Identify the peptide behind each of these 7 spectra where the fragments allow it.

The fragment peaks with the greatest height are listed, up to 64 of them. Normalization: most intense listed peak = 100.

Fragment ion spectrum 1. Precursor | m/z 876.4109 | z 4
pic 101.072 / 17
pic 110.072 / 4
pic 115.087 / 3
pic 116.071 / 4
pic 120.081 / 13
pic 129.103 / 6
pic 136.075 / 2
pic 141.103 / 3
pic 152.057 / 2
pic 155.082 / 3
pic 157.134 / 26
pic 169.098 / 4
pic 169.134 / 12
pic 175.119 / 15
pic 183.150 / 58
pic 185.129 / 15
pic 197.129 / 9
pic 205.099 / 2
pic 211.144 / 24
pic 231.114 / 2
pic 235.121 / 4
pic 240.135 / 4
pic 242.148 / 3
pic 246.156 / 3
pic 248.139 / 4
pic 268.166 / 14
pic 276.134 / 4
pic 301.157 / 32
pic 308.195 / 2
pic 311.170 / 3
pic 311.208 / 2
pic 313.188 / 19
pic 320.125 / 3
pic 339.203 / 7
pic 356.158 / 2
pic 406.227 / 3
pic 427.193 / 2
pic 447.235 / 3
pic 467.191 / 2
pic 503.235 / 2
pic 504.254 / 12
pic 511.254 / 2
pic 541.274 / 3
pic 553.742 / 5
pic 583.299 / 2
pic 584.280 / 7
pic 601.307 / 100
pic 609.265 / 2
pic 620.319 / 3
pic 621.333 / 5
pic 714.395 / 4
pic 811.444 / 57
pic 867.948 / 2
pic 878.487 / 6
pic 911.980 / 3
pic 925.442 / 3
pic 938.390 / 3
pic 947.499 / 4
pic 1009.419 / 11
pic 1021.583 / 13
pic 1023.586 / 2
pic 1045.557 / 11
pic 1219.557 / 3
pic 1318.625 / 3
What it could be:
* AIQFGFDES(ph)PAITHSTPHAAGS(ph)VPIPIPGSNAR (confidence 35%)
* AIQFGFDES(ph)PAITHST(ph)PHAAGSVPIPIPGSNAR (confidence 20%)
* AIQFGFDESPAITHST(ph)PHAAGS(ph)VPIPIPGSNAR (confidence 10%)
* AIQFGFDES(ph)PAITHS(ph)TPHAAGSVPIPIPGSNAR (confidence 5%)
Positional isomers that this scan does not fully resolve.
Fragment ions under the best match: 101.072 imm. Q, 110.072 imm. H, 120.081 imm. F, 141.103 int PA-CO, 155.082 int PG, 157.134 a2, 169.098 int PA, 169.134 int VP-CO, 175.119 y1, 183.150 int PI-CO, 185.129 b2, 197.129 int VP, 205.099 int FG, 211.144 int PI, 235.121 int PH, 246.156 y2, 248.139 int QF-CO, 268.166 int IPG, 276.134 int QF, 301.157 y6^2+, 308.195 int PIP, 313.188 b3, 320.125 int GFD, 356.158 int PGSN, 406.227 y8^2+, 427.193 int THST, 447.235 y4, 467.191 int FGFD, 504.254 y5, 583.299 y6-H2O, 584.280 y6-NH3, 601.307 y6, 714.395 y7, 811.444 y8, 1021.583 y10

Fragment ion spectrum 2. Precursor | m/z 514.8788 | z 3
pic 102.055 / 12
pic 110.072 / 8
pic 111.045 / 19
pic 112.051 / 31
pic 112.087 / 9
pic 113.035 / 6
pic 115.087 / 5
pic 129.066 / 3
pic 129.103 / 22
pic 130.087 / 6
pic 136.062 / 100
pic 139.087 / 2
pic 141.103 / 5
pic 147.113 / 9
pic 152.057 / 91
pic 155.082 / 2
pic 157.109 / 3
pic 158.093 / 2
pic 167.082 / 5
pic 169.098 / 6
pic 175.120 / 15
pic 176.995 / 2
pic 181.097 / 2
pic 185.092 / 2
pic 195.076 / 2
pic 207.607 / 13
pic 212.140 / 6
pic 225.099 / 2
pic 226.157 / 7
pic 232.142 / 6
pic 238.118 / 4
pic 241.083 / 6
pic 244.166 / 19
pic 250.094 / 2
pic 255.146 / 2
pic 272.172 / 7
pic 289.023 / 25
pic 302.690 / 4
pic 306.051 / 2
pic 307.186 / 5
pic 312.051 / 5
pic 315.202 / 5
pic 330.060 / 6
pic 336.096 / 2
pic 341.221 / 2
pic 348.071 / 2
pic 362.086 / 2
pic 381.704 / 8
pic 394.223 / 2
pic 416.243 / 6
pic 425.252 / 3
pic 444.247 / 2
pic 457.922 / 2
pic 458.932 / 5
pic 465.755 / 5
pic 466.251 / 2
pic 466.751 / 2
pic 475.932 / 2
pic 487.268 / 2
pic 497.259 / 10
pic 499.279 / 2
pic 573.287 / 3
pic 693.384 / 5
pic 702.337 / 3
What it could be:
* KAEESS(ph)EEEEAPK (confidence 55%)
* KAEES(ph)SEEEEAPK (confidence 35%)
Positional isomers that this scan does not fully resolve.
Protein's organism: Neurospora crassa
Fragment ions under the best match: 102.055 imm. E, 129.103 y1-H2O, 130.087 y1-NH3, 147.113 y1, 226.157 y2-H2O, 244.166 y2, 315.202 y3, 444.247 y4, 573.287 y5, 702.337 y6

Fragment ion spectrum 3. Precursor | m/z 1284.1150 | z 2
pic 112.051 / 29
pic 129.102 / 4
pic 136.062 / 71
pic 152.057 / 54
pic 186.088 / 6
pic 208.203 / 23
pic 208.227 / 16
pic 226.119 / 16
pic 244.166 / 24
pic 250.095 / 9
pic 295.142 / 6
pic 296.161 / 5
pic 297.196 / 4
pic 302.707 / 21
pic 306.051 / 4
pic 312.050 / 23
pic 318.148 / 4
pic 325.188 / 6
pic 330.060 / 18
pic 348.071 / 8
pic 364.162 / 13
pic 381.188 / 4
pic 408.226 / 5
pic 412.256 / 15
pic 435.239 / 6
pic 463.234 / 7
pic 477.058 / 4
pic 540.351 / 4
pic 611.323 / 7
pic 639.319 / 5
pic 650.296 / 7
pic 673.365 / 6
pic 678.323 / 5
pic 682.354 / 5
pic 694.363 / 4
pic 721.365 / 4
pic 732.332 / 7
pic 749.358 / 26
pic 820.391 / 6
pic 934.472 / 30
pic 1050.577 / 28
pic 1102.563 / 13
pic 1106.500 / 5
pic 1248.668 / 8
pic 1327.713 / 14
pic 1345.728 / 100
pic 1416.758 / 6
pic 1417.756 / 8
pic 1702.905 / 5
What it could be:
* NATSS(ph)PQVTNAAPPTPNQGNKPAPK (confidence 45%)
* NATS(ph)SPQVTNAAPPTPNQGNKPAPK (confidence 25%)
* NAT(ph)SSPQVTNAAPPTPNQGNKPAPK (confidence 15%)
Positional isomers that this scan does not fully resolve.
Protein's organism: Neurospora crassa
Fragment ions under the best match: 129.102 y1-H2O, 186.088 b2, 244.166 y2, 296.161 int PPT, 325.188 int PQV, 412.256 y4, 540.351 y5, 639.319 int PNQGNK, 673.365 y13^2+, 1050.577 y10, 1248.668 y12, 1327.713 y13-H2O, 1345.728 y13, 1416.758 y14, 1417.756 y14 isotope, 1702.905 y17

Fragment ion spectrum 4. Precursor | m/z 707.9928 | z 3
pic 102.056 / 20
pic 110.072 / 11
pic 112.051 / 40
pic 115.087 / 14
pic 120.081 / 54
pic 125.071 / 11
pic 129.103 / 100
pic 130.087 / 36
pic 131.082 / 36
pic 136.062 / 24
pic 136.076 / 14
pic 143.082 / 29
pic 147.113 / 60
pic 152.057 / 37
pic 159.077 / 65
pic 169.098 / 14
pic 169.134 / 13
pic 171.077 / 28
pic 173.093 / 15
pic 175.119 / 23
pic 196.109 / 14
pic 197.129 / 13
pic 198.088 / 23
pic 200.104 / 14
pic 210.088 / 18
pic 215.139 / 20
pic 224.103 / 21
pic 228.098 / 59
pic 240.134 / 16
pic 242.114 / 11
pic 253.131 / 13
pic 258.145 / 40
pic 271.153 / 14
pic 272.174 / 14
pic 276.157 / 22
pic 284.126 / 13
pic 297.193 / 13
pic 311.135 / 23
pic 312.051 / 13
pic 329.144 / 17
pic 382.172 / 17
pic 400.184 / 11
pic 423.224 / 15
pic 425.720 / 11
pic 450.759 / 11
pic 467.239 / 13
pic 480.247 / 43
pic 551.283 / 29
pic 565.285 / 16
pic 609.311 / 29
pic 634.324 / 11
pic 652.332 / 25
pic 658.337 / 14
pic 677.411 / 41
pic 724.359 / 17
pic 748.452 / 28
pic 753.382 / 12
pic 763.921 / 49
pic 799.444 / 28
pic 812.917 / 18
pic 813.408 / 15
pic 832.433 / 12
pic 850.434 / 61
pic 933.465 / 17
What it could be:
* TGS(ph)TAGGRPIIT(ph)PTTAGFEK (confidence 85%)
* TGST(ph)AGGRPIIT(ph)PTTAGFEK (confidence 15%)
Positional isomers that this scan does not fully resolve.
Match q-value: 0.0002 | Protein's organism: Neurospora crassa | Order taken from the database: T1-G2, S3-A5, G6-T12
Fragment ions under the best match: 102.056 imm. E, 120.081 imm. F, 129.103 y1-H2O, 130.087 y1-NH3, 131.082 a2, 147.113 y1, 159.077 b2, 173.093 int TA, 228.098 b3-H3PO4, 258.145 y2-H2O, 271.153 int GGR, 276.157 y2, 329.144 b4-H3PO4, 400.184 b5-H3PO4, 423.224 y3, 425.720 y8^2+, 467.239 y9-H3PO4^2+, 480.247 y4, 551.283 y5, 634.324 y6-H2O, 652.332 y6, 753.382 y7, 763.921 y15-H3PO4^2+, 799.444 y16-H3PO4^2+, 812.917 y15^2+, 832.433 y8-H2O, 850.434 y8, 933.465 y9-H3PO4

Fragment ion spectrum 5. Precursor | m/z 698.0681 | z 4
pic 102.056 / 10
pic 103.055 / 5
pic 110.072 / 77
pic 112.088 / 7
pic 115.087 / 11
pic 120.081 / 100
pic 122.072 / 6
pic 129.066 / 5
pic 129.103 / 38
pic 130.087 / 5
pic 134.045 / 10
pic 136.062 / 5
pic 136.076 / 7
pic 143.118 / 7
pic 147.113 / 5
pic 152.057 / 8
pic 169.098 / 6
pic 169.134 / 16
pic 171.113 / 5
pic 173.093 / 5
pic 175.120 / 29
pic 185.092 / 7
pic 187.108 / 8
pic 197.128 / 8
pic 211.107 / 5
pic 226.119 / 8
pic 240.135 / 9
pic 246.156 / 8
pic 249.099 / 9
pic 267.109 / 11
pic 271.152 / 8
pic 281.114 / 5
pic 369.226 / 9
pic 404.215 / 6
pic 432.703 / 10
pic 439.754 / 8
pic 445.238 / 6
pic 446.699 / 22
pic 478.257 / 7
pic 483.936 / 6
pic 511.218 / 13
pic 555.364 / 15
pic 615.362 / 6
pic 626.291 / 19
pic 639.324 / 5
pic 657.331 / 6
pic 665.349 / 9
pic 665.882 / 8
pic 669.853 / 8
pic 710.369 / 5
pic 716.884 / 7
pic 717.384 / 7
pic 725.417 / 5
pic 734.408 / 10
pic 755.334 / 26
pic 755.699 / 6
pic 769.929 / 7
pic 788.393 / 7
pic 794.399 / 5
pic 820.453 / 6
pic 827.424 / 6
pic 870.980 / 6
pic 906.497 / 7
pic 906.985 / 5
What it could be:
* REPGADEHEPSMVAGHEHTS(ph)PLVAR (confidence 70%)
* REPGADEHEPS(ph)MVAGHEHTSPLVAR (confidence 10%)
* REPGADEHEPSMVAGHEHT(ph)SPLVAR (confidence 10%)
Positional isomers that this scan does not fully resolve.
Protein's organism: Neurospora crassa
Fragment ions under the best match: 102.056 imm. E, 110.072 imm. H, 112.088 imm. R-NH3, 175.120 y1, 226.119 int PGA, 246.156 y2, 446.699 b8^2+, 511.218 b9^2+, 555.364 y5, 626.291 b6, 755.334 b7

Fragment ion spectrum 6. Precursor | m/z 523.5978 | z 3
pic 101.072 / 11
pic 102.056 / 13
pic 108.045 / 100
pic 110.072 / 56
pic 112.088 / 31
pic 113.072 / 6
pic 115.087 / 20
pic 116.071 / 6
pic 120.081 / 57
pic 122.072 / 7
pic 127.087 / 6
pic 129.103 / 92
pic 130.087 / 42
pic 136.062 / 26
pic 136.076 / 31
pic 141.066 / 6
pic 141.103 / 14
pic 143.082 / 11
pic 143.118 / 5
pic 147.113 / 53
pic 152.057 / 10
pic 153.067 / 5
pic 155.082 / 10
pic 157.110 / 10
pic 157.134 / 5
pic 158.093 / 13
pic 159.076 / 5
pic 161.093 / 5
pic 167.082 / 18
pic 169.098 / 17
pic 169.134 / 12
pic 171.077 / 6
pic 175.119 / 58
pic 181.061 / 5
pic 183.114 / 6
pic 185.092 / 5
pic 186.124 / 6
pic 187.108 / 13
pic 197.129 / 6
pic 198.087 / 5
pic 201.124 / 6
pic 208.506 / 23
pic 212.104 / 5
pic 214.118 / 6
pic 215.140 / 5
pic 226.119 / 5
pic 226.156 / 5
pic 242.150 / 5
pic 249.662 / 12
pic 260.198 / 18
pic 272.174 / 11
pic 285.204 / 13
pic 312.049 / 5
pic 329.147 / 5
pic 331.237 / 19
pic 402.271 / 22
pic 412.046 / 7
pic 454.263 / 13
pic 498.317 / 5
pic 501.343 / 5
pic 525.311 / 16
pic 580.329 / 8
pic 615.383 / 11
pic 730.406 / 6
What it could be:
* RKSTAS(ph)QDNVAALK (confidence 40%)
* RKS(ph)TASQDNVAALK (confidence 40%)
* RKST(ph)ASQDNVAALK (confidence 20%)
Positional isomers that this scan does not fully resolve.
Protein's organism: Neurospora crassa
Fragment ions under the best match: 101.072 imm. Q, 112.088 imm. R-NH3, 129.103 y1-H2O, 130.087 y1-NH3, 147.113 y1, 260.198 y2, 285.204 b2, 331.237 y3, 402.271 y4, 501.343 y5, 615.383 y6, 730.406 y7

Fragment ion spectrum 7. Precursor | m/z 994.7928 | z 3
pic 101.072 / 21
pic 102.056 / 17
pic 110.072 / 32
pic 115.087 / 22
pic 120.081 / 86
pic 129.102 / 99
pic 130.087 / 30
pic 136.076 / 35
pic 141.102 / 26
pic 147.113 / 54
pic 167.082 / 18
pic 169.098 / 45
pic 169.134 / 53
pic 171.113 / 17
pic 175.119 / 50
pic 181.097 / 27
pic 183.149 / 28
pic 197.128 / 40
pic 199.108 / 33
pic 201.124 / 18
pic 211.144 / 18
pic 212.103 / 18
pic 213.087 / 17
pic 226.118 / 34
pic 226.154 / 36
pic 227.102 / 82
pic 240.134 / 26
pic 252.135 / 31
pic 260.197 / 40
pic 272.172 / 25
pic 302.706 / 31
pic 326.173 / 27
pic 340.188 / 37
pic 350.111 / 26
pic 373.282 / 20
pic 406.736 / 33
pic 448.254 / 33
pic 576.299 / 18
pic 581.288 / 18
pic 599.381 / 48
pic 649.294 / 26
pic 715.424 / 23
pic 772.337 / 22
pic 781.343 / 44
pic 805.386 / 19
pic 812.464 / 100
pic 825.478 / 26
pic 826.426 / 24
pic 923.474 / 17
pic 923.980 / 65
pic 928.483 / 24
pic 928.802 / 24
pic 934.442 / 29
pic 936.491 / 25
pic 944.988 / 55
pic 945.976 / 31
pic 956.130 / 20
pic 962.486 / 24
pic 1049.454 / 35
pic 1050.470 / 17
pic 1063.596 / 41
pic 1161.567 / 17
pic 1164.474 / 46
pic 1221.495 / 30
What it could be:
* SFREEGVEDDGPKDVTGTS(ph)APEPEILK (confidence 40%)
* SFREEGVEDDGPKDVT(ph)GTSAPEPEILK (confidence 25%)
* SFREEGVEDDGPKDVTGT(ph)SAPEPEILK (confidence 20%)
Positional isomers that this scan does not fully resolve.
Protein's organism: Neurospora crassa
Fragment ions under the best match: 102.056 imm. E, 120.081 imm. F, 129.102 y1-H2O, 130.087 y1-NH3, 147.113 y1, 260.197 y2, 340.188 int PEI, 373.282 y3, 599.381 y5, 649.294 b5, 772.337 b14-H2O^2+, 781.343 b14^2+, 805.386 b7, 825.478 y7, 1049.454 b9, 1164.474 b10, 1221.495 b11

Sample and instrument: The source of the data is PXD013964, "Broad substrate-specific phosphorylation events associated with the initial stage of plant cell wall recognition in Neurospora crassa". The sample was sourced from Neurospora crassa. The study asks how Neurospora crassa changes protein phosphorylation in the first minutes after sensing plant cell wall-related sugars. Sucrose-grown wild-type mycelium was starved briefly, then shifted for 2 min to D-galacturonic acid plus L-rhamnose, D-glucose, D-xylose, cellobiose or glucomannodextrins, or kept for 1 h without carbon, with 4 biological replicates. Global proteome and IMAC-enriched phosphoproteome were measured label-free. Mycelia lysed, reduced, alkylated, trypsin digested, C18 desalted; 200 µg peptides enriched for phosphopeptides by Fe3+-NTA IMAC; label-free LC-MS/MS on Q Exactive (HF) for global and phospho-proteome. The digest was prepared with trypsin.